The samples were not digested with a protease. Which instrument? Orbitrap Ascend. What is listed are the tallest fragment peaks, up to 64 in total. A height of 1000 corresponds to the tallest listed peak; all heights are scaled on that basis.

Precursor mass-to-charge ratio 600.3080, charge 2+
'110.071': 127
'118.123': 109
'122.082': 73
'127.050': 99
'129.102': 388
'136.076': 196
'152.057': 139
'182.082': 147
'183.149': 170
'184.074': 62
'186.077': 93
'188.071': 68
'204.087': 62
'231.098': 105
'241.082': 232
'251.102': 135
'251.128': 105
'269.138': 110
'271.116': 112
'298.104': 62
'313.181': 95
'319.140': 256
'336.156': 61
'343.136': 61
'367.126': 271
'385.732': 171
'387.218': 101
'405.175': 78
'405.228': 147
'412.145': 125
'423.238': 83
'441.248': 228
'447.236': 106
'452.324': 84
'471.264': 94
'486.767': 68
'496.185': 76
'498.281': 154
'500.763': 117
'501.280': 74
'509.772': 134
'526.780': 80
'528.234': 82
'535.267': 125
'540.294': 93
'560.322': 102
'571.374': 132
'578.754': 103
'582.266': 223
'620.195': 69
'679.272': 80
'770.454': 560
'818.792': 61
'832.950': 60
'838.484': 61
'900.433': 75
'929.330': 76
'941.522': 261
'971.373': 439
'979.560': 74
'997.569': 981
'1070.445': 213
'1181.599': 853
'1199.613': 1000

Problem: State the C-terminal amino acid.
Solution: Y, tyrosine.

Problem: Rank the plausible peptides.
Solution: EEGNPLLKHY
P(correct): 99%

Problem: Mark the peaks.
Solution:
* 110.071 = imm(H)
* 136.076 = imm(Y)
* 182.082 = y1
* 231.098 = a2
* 241.082 = b2-18
* 298.104 = b3-18
* 319.140 = y2
* 385.732 = y6^2
* 412.145 = b4-18
* 447.236 = y3
* 452.324 = int. PLLK
* 471.264 = y8^2
* 500.763 = b9-18^2
* 509.772 = b9^2
* 526.780 = y9-18^2
* 560.322 = y4
* 770.454 = y6
* 941.522 = y8
* 1199.613 = precursor

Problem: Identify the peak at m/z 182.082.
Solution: You are looking at y1 at m/z 182.082, which corresponds to the last residue (Y), charge 1+.

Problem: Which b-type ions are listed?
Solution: b9.

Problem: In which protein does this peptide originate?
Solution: Neutral amino acid transporter B(0) (SLC1A5, Q15758), residues 515 to 524.